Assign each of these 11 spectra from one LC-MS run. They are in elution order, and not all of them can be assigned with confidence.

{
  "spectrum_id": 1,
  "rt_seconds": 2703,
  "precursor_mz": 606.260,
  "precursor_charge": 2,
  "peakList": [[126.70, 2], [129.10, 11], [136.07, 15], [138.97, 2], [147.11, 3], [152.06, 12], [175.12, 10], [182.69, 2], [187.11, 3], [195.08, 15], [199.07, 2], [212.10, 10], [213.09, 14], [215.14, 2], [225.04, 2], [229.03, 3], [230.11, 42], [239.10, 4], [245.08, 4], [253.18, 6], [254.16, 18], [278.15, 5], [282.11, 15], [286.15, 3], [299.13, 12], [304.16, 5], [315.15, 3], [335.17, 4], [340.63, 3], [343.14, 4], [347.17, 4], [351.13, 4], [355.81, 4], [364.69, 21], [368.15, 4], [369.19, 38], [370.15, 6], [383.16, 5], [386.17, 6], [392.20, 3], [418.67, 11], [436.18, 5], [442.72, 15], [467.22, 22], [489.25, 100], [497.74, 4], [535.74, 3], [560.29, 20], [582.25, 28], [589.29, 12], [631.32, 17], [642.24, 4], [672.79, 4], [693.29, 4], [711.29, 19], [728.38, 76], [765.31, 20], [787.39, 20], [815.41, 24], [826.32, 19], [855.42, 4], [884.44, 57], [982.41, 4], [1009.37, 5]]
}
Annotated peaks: 147.11 -> y1+, 278.15 -> y2+, 335.17 -> y3+, 392.20 -> y4+, 489.25 -> y5+, 560.29 -> y6+, 631.32 -> y7+, 728.38 -> y8+, 364.69 -> y8++, 815.41 -> y9+, 982.41 -> y10+, 230.11 -> b2+, 129.10 -> y1-H2O+, 442.72 -> y10-H3PO4++, 212.10 -> b2-H2O+, 213.09 -> b2-NH3+, 299.13 -> b3-H3PO4+, 386.17 -> b4-H3PO4+, 343.14 -> PGGM internal
Candidate: TQS(+79.97)SPAAPGGMK (very strong, 98%)
Formula: C46H79N14O20PS
Source protein: Histone deacetylase 5 (HDAC5, Q9UQL6)
Organism: Homo sapiens

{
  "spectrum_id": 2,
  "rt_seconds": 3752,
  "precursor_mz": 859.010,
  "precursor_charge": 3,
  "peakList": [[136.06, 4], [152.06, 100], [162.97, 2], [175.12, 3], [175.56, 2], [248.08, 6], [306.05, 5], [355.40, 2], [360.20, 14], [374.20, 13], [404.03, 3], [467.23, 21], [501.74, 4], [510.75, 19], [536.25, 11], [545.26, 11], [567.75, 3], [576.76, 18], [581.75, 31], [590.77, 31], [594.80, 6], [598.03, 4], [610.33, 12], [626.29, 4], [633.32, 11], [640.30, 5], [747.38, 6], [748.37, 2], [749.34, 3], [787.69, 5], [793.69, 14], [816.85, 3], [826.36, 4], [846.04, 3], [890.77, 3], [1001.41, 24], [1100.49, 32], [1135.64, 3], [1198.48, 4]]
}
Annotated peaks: 175.12 -> y1+, 633.32 -> y5+, 610.33 -> b5+, 747.38 -> b6+, 374.20 -> b6++, 467.23 -> b8++, 510.75 -> b9++, 590.77 -> b10++, 640.30 -> b11++, 1198.48 -> y10-H3PO4+, 501.74 -> b9-H2O++, 581.75 -> b10-H2O++, 826.36 -> precursor-H3PO4+++
Candidate: RLPQDHADSC(+57.02)VVS(+79.97)S(+79.97)DDEELSR (moderate, 75%); alternatively RLPQDHADSC(+57.02)VVSS(+79.97)DDEELS(+79.97)R (very weak, 5%); alternatively RLPQDHADSC(+57.02)VVS(+79.97)SDDEELS(+79.97)R (very weak, 5%)
The peaks do not settle the modification site.
Source protein: E3 ubiquitin-protein ligase RNF4 (RNF4, P78317)
Organism: Homo sapiens

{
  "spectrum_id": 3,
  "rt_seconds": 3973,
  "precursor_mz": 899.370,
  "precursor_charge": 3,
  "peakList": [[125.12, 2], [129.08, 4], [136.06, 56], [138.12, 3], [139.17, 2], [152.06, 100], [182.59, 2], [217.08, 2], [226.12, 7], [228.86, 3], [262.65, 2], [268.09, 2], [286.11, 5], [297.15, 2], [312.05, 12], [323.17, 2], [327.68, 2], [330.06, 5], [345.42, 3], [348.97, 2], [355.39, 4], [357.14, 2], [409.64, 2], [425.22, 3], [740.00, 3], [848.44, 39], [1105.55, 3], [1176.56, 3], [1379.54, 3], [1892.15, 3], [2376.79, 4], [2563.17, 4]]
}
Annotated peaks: 848.44 -> y8+, 1105.55 -> y10+, 1176.56 -> y11+, 217.08 -> b2+, 286.11 -> b3-H3PO4+, 357.14 -> b4-H3PO4+
Candidate: DTS(+79.97)ATSQSVNGS(+79.97)PQAEQPSLESTSK (very weak, 25%); alternatively DTSATS(+79.97)QSVNGS(+79.97)PQAEQPSLESTSK (very weak, 20%); alternatively DTSATSQS(+79.97)VNGS(+79.97)PQAEQPSLESTSK (very weak, 15%); alternatively DTSAT(+79.97)SQSVNGS(+79.97)PQAEQPSLESTSK (very weak, 10%)
The peaks do not settle the modification site.

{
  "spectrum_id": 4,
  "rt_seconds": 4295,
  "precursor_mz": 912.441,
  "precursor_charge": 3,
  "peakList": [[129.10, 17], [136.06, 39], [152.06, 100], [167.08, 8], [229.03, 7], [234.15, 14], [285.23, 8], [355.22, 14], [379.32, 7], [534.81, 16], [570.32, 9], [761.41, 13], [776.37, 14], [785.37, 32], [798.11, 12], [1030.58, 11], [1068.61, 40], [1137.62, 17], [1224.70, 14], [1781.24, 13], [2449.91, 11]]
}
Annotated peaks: 234.15 -> y2+, 761.41 -> y8+, 1068.61 -> y11+, 534.81 -> y11++, 129.10 -> y1-H2O+, 1137.62 -> y12-H3PO4+, 785.37 -> b15-H3PO4++
Candidate: RGAWGNNMNSGLNKS(+79.97)PPLGGAQTISK (weak, 45%); alternatively RGAWGNNMNS(+79.97)GLNKSPPLGGAQTISK (very weak, 10%)
The peaks do not settle the modification site.

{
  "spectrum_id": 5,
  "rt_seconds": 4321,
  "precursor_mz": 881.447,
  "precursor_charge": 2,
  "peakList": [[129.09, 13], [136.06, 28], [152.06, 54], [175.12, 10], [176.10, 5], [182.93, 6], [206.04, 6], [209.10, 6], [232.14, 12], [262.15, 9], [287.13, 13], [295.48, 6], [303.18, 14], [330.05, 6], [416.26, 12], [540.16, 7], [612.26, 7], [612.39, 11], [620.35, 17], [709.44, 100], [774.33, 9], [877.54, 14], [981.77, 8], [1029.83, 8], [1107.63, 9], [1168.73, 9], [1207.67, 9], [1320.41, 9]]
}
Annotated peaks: 175.12 -> y1+, 232.14 -> y2+, 303.18 -> y3+, 416.26 -> y4+, 612.39 -> y6+, 709.44 -> y7+, 287.13 -> TGQ internal
Candidate: AVTGQTTQVS(+79.97)PPVIAGR (very strong, 98%)
Formula: C72H125N22O27P
Source protein: Protein lin-54 homolog (LIN54, Q6MZP7)
Organism: Homo sapiens

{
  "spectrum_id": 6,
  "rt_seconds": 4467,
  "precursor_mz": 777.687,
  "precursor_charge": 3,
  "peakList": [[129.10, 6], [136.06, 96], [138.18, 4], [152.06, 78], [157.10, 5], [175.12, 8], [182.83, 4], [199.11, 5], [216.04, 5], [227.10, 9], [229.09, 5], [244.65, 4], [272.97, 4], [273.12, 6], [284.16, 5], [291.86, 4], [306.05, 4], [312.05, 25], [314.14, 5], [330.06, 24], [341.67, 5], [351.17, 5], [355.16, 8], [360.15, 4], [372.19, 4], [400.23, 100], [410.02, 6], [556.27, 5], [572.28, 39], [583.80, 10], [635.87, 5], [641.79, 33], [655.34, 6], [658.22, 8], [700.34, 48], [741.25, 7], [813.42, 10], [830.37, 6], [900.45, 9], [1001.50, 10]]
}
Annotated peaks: 175.12 -> y1+, 400.23 -> y3+, 572.28 -> y5+, 700.34 -> y6+, 813.42 -> y7+, 900.45 -> y8+, 1001.50 -> y9+, 273.12 -> b3+, 360.15 -> b4+, 341.67 -> y6-H2O++, 556.27 -> b6-H2O+, 655.34 -> b7-H2O+, 314.14 -> PES internal, 658.22 -> PESTY(+79.97) internal, 216.04 -> immonium Y(ph)
Candidate: SGQSLTVPESTY(+79.97)TSIQGDPQR (very weak, 30%); alternatively SGQSLT(+79.97)VPESTYTSIQGDPQR (very weak, 25%); alternatively SGQSLTVPES(+79.97)TYTSIQGDPQR (very weak, 15%); alternatively SGQSLTVPEST(+79.97)YTSIQGDPQR (very weak, 15%)
The peaks do not settle the modification site.
Source protein: Phosphoprotein associated with glycosphingolipid-enriched microdomains 1 (PAG1, Q9NWQ8)
Organism: Homo sapiens

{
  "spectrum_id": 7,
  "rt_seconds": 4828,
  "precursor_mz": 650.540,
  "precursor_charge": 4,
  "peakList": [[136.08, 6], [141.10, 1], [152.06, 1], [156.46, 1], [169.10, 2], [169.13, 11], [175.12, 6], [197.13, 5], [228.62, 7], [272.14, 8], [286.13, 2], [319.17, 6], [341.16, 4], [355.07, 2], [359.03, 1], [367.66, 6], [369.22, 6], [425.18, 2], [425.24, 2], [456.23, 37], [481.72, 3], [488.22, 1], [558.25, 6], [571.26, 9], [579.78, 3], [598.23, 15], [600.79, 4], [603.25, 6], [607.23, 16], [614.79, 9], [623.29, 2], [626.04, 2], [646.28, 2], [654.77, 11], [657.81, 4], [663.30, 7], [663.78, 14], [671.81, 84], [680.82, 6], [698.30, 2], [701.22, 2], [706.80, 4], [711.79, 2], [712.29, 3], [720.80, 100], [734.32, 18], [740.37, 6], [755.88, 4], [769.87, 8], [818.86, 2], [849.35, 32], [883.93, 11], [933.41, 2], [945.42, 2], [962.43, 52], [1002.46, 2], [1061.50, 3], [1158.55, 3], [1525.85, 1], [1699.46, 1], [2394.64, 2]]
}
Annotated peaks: 175.12 -> y1+, 319.17 -> y3+, 456.23 -> y4+, 228.62 -> y4++, 571.26 -> y5+, 286.13 -> y5++, 734.32 -> y6+, 367.66 -> y6++, 849.35 -> y7+, 425.18 -> y7++, 962.43 -> y8+, 481.72 -> y8++, 1061.50 -> y9+, 1158.55 -> y10+, 579.78 -> y10++, 272.14 -> b2+, 701.22 -> b5+, 607.23 -> b10++, 663.78 -> b11++, 720.80 -> b12++, 818.86 -> b14++, 341.16 -> b3-H3PO4+, 488.22 -> b4-H3PO4+, 603.25 -> b5-H3PO4+, 558.25 -> b10-H3PO4++, 598.23 -> b10-H2O++, 614.79 -> b11-H3PO4++, 654.77 -> b11-H2O++, 671.81 -> b12-H3PO4++, 711.79 -> b12-H2O++, 712.29 -> b12-NH3++, 769.87 -> b14-H3PO4++, 883.93 -> b16-H3PO4++, 169.13 -> PV-CO internal, 197.13 -> PV internal, 425.24 -> PVLD internal, 136.08 -> immonium Y
Candidate: RDS(+79.97)FDDRGPSLNPVLDYDHGSR via the M+1 peak (strong, 90%)
Formula: C106H161N34O41P

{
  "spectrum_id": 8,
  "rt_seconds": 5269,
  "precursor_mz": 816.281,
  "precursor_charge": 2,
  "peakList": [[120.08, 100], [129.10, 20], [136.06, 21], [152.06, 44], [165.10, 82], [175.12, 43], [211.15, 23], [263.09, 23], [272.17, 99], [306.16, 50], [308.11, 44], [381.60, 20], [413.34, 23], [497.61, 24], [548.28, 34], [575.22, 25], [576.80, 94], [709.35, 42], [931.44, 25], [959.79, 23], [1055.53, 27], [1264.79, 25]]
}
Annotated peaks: 175.12 -> y1+, 306.16 -> y2+, 548.28 -> y4+, 308.11 -> b2+, 120.08 -> immonium F
Candidate: FC(+57.02)ES(+79.97)PTS(+79.97)DLEMR (weak, 55%); alternatively FC(+57.02)ES(+79.97)PT(+79.97)SDLEMR (very weak, 30%)
The peaks do not settle the modification site.
Source protein: Zinc finger protein 608 (ZNF608, Q9ULD9)
Organism: Homo sapiens

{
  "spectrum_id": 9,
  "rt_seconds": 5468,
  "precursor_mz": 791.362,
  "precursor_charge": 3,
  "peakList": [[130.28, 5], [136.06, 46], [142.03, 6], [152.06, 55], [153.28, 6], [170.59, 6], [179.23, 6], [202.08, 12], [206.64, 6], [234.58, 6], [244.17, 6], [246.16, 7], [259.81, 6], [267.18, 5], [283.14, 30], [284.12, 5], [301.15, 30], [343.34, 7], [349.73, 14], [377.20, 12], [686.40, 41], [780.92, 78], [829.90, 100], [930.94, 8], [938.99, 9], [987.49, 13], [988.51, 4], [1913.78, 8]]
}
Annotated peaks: 246.16 -> y2+, 377.20 -> y3+, 686.40 -> y6+, 202.08 -> b2+, 301.15 -> b3+, 829.90 -> y15-H3PO4++, 930.94 -> y17-H3PO4++, 987.49 -> y18-H3PO4++, 283.14 -> b3-H2O+
Candidate: NSVLSDPGLDS(+79.97)PRTS(+79.97)PVIMAR (moderate, 65%); alternatively NSVLSDPGLDSPRT(+79.97)S(+79.97)PVIMAR (very weak, 15%); alternatively NSVLSDPGLDS(+79.97)PRT(+79.97)SPVIMAR (very weak, 10%)
The peaks do not settle the modification site.
Source protein: Rho guanine nucleotide exchange factor 11 (ARHGEF11, O15085)
Organism: Homo sapiens

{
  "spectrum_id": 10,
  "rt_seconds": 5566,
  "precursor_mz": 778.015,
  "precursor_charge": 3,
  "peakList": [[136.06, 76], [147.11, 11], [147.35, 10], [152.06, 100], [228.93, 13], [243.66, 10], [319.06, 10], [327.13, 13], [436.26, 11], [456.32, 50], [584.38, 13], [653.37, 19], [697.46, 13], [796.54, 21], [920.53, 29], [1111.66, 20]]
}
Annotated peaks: 147.11 -> y1+, 456.32 -> y4+, 584.38 -> y5+, 697.46 -> y6+, 796.54 -> y7+, 1111.66 -> y10+
Candidate: S(+79.97)TSSAMS(+79.97)GSHQDLSVIQPIVK (very weak, 10%); alternatively STS(+79.97)SAMS(+79.97)GSHQDLSVIQPIVK (very weak, 5%); alternatively S(+79.97)TSSAMSGS(+79.97)HQDLSVIQPIVK (very weak, 5%); alternatively STSS(+79.97)AMS(+79.97)GSHQDLSVIQPIVK (very weak, 5%)
The peaks do not settle the modification site.

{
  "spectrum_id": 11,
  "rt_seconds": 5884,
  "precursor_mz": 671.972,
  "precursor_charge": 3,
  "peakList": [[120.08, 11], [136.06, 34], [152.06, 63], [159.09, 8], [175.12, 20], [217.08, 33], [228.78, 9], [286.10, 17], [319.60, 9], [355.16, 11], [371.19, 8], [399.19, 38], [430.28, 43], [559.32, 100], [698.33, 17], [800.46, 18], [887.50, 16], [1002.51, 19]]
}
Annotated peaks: 175.12 -> y1+, 430.28 -> y4+, 559.32 -> y5+, 800.46 -> y7+, 887.50 -> y8+, 1002.51 -> y9+, 217.08 -> b2+, 286.10 -> b3-H3PO4+, 399.19 -> b4-H3PO4+, 698.33 -> b7-H3PO4+, 371.19 -> QLE internal
Candidate: SES(+79.97)LIDASEDSQLEAAIR (strong, 90%); alternatively SESLIDAS(+79.97)EDSQLEAAIR (very weak, 5%)
The peaks do not settle the modification site.
Formula: C79H133N22O37P
Source protein: UBX domain-containing protein 7 (UBXN7, O94888)
Organism: Homo sapiens

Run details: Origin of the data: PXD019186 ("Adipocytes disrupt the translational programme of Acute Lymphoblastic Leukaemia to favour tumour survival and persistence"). Sample source (organism): Homo sapiens. Sample conditions: strain: Nalm-6; material: leukaemia cells isolated from co-culture; health: acute lymphoblastic leukaemia; medium: RPMI 1640 with 10% FBS; extract: phosphopeptides (TiO2 enrichment). Digest: trypsin. Acquisition instrument: Q Exactive.